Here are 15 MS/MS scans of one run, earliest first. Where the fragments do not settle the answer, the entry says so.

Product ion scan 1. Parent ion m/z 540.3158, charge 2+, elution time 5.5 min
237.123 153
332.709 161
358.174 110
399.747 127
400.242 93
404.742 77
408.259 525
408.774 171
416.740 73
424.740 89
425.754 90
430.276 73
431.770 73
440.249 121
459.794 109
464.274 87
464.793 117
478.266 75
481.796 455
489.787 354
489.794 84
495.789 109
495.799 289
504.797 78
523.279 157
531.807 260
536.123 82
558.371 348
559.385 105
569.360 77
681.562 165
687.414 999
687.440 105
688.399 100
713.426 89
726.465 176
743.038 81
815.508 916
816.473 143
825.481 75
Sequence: TYKEKRALA
Posterior probability: 99%
Next best: n/a
Ion assignments:
m/z 237.12: a2
m/z 399.75: y7-NH3++
m/z 408.26: y7++
m/z 430.28: y4
m/z 489.79: y8++
m/z 495.79: b8++
m/z 558.37: y5
m/z 687.41: y6
m/z 815.51: y7

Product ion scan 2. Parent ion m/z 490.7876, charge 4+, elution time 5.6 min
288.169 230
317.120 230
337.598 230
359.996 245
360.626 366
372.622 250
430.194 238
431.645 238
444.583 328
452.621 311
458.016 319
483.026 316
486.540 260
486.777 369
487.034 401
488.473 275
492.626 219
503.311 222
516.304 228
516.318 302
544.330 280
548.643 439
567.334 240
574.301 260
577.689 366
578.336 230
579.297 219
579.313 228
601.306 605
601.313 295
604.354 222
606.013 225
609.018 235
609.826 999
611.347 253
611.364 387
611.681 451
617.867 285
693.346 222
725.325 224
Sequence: KTTGKLIAQGRHTKHLGN
Posterior probability: 90%
Next best: n/a
Ion assignments:
m/z 444.58: y12+++
m/z 516.32: b5
m/z 574.30: y10++
m/z 601.31: y11-NH3++
m/z 609.83: y11++
m/z 611.35: y17+++
m/z 611.68: y17+++ isotope

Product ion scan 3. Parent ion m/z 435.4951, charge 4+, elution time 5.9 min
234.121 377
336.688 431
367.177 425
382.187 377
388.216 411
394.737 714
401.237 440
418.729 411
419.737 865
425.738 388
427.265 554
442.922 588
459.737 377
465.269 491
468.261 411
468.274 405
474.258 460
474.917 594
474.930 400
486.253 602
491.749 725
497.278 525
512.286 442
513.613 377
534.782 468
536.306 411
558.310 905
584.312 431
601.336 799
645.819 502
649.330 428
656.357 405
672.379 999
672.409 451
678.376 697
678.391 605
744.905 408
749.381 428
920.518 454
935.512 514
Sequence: LHHAVIPHGKGGRSSVS
Posterior probability: 90%
Next best: n/a
Ion assignments:
m/z 388.22: b3
m/z 486.25: y10++
m/z 512.29: b15+++
m/z 534.78: y11++
m/z 558.31: b5
m/z 649.33: y7
m/z 672.38: b13-NH3++
m/z 744.91: y15++

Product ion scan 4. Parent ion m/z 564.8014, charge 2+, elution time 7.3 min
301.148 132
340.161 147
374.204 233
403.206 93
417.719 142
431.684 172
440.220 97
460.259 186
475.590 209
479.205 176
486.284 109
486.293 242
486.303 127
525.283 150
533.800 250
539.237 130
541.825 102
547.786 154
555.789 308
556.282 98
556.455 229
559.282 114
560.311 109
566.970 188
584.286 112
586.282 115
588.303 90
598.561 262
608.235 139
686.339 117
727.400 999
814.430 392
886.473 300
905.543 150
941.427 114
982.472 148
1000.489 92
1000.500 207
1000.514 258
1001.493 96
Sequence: KDASPGSPLEK
Posterior probability: 99%
Next best: n/a
Ion assignments:
m/z 486.29: y4
m/z 539.24: b6-NH3
m/z 555.79: prec-H2O++
m/z 556.28: b6
m/z 727.40: y7
m/z 814.43: y8
m/z 982.47: b10
m/z 1000.49: y10
m/z 1001.49: y10 isotope

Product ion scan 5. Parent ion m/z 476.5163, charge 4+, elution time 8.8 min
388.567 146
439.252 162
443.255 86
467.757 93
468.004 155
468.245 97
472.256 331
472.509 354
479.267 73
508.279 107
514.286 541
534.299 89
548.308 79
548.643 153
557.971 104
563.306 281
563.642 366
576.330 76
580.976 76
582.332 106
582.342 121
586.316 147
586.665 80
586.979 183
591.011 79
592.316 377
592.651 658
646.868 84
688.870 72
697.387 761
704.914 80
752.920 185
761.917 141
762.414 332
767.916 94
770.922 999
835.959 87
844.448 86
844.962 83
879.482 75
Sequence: KSFFTEKRPVNRAVHS
Posterior probability: 90%
Next best: n/a
Ion assignments:
m/z 388.57: y10+++
m/z 472.26: prec-NH3++++
m/z 472.51: prec-NH3++++ isotope
m/z 514.29: y13+++
m/z 563.31: y14+++
m/z 563.64: y14+++ isotope
m/z 582.34: y10++
m/z 592.32: y15+++
m/z 592.65: y15+++ isotope
m/z 646.87: y11++
m/z 688.87: y12-NH3++
m/z 697.39: y12++
m/z 761.92: y13-H2O++
m/z 762.41: y13-NH3++
m/z 770.92: y13++
m/z 844.45: y14++
m/z 879.48: y8

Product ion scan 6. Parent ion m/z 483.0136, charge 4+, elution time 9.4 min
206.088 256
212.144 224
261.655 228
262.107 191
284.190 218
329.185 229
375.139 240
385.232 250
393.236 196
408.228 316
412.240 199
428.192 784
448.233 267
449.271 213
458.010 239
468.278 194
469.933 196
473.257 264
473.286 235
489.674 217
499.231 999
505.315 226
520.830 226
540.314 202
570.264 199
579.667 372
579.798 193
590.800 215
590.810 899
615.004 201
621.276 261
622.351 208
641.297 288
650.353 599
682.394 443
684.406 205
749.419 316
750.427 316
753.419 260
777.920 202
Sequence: SSSLKFVPKGKEAAASQGH
Posterior probability: 90%
Next best: n/a
Ion assignments:
m/z 206.09: y4-NH3++
m/z 262.11: b3
m/z 329.19: int. KEA
m/z 428.19: y4
m/z 499.23: y5
m/z 540.31: int. PKGKE
m/z 570.26: y6
m/z 590.81: y12++
m/z 641.30: y7
m/z 650.35: b6
m/z 749.42: b7
m/z 777.92: y15++

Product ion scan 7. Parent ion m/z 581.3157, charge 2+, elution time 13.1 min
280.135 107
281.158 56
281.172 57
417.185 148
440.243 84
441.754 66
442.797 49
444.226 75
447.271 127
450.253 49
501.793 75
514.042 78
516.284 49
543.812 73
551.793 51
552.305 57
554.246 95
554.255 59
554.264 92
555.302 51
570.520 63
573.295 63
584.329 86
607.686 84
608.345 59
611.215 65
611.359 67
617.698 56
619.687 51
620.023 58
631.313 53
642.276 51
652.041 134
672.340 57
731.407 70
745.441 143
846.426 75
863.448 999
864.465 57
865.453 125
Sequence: [Acetyl]-AGKPVLHHFN
Posterior probability: 90%
Next best: n/a
Ion assignments:
m/z 281.16: b3-H2O
m/z 417.19: y3
m/z 441.75: b8++
m/z 447.27: int. PVLH
m/z 516.28: y9-NH3++
m/z 554.25: y4
m/z 584.33: int. PVLHH
m/z 745.44: b7
m/z 846.43: y7-NH3
m/z 863.45: y7
m/z 865.45: b8-NH3

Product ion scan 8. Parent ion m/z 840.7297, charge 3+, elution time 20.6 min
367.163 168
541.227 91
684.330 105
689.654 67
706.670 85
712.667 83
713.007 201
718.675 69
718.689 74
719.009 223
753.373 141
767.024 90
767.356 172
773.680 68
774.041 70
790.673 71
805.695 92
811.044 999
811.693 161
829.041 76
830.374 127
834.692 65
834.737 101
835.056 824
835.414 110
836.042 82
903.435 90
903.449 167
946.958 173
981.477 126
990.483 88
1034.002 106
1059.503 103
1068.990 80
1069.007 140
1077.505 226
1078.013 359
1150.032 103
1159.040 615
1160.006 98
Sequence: KPGEFIHTNWTGHGGSVSSSSYNA
Posterior probability: 90%
Next best: n/a
Ion assignments:
m/z 367.16: y3
m/z 541.23: y5
m/z 753.37: b13++
m/z 835.06: prec-NH3+++
m/z 903.44: b17++
m/z 946.96: b18++
m/z 981.48: b19-H2O++
m/z 990.48: b19++
m/z 1034.00: b20++
m/z 1068.99: b21-NH3++
m/z 1077.51: b21++
m/z 1078.01: b21++ isotope
m/z 1150.03: b22-H2O++
m/z 1159.04: b22++

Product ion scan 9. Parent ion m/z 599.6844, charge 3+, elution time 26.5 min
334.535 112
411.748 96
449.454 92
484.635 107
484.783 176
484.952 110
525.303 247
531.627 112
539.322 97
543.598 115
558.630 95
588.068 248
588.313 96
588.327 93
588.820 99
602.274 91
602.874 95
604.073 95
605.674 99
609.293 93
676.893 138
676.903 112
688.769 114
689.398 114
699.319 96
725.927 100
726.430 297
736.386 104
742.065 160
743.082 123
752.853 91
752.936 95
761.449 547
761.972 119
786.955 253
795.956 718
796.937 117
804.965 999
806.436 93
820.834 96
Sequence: QLKTLAGQQIRNVASLG
Posterior probability: 90%
Next best: n/a
Ion assignments:
m/z 411.75: b8-H2O++
m/z 484.78: b9++
m/z 725.93: b13++
m/z 752.94: b14-NH3++
m/z 761.45: b14++
m/z 795.96: b15-H2O++
m/z 804.97: b15++

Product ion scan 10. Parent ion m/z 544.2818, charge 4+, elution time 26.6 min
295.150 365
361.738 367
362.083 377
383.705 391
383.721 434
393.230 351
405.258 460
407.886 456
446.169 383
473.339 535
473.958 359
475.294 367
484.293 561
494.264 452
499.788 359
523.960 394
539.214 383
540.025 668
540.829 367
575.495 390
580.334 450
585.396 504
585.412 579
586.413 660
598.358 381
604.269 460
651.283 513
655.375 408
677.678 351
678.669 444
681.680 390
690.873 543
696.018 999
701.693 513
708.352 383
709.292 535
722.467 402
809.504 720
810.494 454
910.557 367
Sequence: AGSRYEDSNNLGTSHLLRLA
Posterior probability: 90%
Next best: n/a
Ion assignments:
m/z 361.74: y6++
m/z 405.26: y7++
m/z 484.29: y9++
m/z 539.21: b10-NH3++
m/z 540.03: prec-NH3++++
m/z 540.83: y10++
m/z 585.41: y5
m/z 604.27: b11++
m/z 701.69: y19+++
m/z 722.47: y6
m/z 809.50: y7
m/z 910.56: y8

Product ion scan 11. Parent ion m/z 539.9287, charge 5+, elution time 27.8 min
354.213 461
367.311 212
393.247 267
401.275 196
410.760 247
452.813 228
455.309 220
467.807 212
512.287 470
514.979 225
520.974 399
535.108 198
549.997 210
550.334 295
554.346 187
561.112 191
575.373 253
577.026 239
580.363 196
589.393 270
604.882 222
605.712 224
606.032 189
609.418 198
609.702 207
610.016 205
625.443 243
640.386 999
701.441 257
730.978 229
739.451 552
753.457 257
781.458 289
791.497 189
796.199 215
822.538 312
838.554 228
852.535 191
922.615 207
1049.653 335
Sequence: SGYYKVLGKGKLPKQPVIVKAKFF
Posterior probability: 90%
Next best: n/a
Ion assignments:
m/z 354.21: int. PKQ
m/z 512.29: y4
m/z 550.00: b15+++
m/z 550.33: int. PKQPV
m/z 640.39: y5
m/z 701.44: y12++
m/z 739.45: y6
m/z 852.54: y7

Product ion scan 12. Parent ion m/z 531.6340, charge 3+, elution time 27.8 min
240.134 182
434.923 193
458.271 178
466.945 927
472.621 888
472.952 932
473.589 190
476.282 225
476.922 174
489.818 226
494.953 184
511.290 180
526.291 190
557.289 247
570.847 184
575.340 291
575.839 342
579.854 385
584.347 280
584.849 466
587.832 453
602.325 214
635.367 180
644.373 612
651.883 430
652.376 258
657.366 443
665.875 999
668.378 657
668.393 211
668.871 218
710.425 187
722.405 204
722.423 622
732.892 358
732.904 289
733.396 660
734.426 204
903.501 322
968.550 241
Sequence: KEGLEAARLKAYLM
Posterior probability: 99%
Next best: n/a
Ion assignments:
m/z 240.13: b2-H2O
m/z 476.28: int. LKAY
m/z 557.29: b5
m/z 575.34: b11-H2O++
m/z 575.84: b11-NH3++
m/z 584.35: b11++
m/z 657.37: b12-NH3++
m/z 665.88: b12++
m/z 668.38: y12++
m/z 722.42: b13++
m/z 732.89: y13++
m/z 968.55: b9

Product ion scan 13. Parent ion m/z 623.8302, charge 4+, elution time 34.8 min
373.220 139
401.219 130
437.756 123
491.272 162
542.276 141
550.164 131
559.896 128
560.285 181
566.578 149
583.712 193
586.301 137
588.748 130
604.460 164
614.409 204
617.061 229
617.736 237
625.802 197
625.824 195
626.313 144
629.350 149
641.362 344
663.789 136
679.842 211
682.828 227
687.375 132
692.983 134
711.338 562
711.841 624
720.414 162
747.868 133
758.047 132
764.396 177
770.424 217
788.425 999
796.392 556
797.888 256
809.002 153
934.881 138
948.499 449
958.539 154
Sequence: ASKTPVGFIGLGNMGNPMAKNLM[Oxidation]K
Posterior probability: 75%
Next best: ASKTPVGFIGLGNMGNPM[Oxidation]AKNLMK (prob. 15%)
Same sequence; the site is what is uncertain.
Ion assignments (first sequence):
m/z 401.22: int. PVGF
m/z 542.28: int. PMAKN
m/z 560.29: y10++
m/z 625.80: y11++
m/z 641.36: b7
m/z 682.83: y12++
m/z 687.38: b14++
m/z 711.34: y13++
m/z 711.84: y13++ isotope
m/z 720.41: y6
m/z 764.40: b16-NH3++
m/z 770.42: b8-H2O
m/z 788.43: b8
m/z 796.39: y15++
m/z 948.50: y8
m/z 958.54: b10

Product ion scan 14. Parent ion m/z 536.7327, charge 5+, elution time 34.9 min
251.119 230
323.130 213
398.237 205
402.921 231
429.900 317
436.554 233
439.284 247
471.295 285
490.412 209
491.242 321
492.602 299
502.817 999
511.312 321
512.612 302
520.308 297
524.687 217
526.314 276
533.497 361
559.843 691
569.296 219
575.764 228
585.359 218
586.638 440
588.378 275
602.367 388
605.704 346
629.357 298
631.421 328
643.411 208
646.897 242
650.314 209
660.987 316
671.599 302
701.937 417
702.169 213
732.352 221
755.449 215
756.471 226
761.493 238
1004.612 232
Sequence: VGQLLKDPKVSLAVLNPYIKRTVK
Posterior probability: 60%
Next best: n/a
Ion assignments:
m/z 398.24: b4
m/z 502.82: y8++
m/z 511.31: b5
m/z 559.84: y9++
m/z 631.42: y5
m/z 1004.61: y8

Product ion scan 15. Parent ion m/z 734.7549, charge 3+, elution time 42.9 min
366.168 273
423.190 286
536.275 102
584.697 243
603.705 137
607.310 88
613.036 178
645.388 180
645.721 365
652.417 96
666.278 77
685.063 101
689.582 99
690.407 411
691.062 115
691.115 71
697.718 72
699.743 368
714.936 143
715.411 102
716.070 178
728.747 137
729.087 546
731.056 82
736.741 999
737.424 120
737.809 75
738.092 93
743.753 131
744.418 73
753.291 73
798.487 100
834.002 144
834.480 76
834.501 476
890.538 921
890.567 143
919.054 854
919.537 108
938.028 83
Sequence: [Acetyl]-SSIIRKVISTTKAPAAIGPYS
Posterior probability: 50%
Next best: SSIIRKVISTTK[Acetyl]APAAIGPYS (prob. 5%)
Same sequence; the site is what is uncertain.
Ion assignments (first sequence):
m/z 366.17: y3
m/z 423.19: y4
m/z 536.28: y5
m/z 607.31: y6
m/z 729.09: prec-NH3+++
m/z 798.49: b15++
m/z 834.00: b16++
m/z 890.54: b17++
m/z 919.05: b18++

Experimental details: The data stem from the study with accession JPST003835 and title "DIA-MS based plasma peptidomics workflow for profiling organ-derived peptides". The sample originates from Mus musculus. Sample conditions: material: liver; extract: endogenous peptide extract. No protease step here; the peptides were measured undigested. Data acquired on timsTOF HT.